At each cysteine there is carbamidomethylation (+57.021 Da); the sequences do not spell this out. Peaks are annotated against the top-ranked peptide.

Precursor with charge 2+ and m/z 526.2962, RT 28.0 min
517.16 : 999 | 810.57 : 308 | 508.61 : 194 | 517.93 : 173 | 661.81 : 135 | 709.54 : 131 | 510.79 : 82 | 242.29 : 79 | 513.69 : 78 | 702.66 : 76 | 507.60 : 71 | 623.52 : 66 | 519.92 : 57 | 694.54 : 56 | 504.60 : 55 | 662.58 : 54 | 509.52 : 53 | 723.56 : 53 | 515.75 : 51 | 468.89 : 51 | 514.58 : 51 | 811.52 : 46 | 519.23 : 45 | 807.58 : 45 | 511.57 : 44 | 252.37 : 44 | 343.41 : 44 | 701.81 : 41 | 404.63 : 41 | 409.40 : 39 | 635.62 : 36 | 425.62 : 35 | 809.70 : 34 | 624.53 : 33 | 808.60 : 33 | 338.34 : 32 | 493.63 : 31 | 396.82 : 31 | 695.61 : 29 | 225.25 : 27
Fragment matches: no assignments
Suggested sequence: no peptide assigned
Precursor neutral mass: 1050.578 Da

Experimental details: The specimen is from Homo sapiens. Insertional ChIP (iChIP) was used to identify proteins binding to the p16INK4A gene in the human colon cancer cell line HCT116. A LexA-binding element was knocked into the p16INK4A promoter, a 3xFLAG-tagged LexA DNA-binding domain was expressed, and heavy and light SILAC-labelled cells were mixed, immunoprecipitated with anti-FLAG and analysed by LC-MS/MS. Recorded for this sample: strain: HCT116; material: cells; treatment: anti-FLAG immunoprecipitation (iChIP of p16INK4A locus). Digestion of the proteins employed trypsin. Which instrument and fragmentation? LTQ Orbitrap Velos and CID. Low-resolution MS/MS; allow 0.5 m/z on fragment masses.